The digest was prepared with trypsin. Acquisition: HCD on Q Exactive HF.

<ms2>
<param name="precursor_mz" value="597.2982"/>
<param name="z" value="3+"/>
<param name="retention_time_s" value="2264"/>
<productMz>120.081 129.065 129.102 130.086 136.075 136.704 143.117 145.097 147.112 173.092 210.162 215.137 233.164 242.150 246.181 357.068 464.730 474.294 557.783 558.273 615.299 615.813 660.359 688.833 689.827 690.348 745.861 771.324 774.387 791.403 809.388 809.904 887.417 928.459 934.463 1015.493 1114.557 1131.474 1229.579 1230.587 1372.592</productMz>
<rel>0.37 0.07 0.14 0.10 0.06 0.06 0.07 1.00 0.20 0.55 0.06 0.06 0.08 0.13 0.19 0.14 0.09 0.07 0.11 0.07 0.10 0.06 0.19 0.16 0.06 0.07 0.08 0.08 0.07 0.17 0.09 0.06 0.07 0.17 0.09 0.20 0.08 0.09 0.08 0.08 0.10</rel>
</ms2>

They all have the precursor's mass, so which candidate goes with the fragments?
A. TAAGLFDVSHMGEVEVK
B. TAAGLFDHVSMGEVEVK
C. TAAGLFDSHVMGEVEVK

TAAGLFDVSHMGEVEVK (A). Counting the matched b and y ions gives 15 for A, 12 for B and 12 for C.

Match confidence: 99%
Fragment assignments: 147.112 [y1], 246.181 [y2], 474.294 [y4], 660.359 [y6], 791.403 [y7], 928.459 [y8], 464.730 [y8^2+], 1015.493 [y9], 1114.557 [y10], 557.783 [y10^2+], 1229.579 [y11], 615.299 [y11^2+], 688.833 [y12^2+], 809.388 [y15^2+], 173.092 [b2], 129.102 [y1-H2O], 130.086 [y1-NH3], 145.097 [a2], 129.065 [int AG], 242.150 [int AGL], 120.081 [imm. F], 1230.587 [y11 13C]